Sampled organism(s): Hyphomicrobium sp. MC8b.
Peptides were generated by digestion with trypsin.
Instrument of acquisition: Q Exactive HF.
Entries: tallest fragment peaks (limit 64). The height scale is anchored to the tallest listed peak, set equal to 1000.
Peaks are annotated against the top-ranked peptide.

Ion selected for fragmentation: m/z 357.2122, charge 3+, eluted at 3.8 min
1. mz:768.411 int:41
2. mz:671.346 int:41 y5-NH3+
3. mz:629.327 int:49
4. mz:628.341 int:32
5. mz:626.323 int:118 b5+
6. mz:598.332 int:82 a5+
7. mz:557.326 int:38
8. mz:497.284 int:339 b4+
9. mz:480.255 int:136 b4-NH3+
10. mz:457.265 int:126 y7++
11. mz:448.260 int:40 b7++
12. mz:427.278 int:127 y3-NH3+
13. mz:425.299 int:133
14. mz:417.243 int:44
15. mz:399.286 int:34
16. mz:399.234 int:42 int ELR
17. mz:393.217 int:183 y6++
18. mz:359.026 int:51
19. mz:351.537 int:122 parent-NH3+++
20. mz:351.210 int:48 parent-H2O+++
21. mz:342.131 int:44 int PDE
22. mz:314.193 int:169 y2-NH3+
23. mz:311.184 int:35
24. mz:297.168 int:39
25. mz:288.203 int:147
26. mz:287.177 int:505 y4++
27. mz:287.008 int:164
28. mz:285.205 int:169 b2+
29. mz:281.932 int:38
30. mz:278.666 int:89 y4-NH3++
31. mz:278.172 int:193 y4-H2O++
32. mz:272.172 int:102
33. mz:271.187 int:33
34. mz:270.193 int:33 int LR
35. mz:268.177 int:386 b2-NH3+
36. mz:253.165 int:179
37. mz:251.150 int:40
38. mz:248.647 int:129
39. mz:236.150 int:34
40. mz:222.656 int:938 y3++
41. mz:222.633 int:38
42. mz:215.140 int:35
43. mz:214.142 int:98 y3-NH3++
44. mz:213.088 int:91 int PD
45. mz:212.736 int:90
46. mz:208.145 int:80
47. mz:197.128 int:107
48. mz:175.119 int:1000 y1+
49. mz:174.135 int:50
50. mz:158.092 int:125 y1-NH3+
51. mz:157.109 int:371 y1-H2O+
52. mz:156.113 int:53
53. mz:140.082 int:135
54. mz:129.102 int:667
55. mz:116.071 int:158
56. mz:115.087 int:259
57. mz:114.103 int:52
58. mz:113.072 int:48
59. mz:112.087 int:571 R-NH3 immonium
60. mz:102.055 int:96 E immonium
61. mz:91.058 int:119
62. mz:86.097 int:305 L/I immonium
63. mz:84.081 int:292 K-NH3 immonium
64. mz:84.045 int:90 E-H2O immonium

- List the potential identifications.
  RKPDELRR [0.99]

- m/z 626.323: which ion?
  The peak at m/z 626.323 is the ion b5+, which here means the first 5 residues (RKPDE), charge 1+.

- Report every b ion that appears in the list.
  b2, b4, b5 and b7.

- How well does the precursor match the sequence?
  Error -0.4 ppm vs. calculated m/z 357.2124.

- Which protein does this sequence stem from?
  Ribonuclease PH (rph, A0A1I7NTC7, Hyphomicrobium facile), residues 6 to 13 (shared; other genes: 1).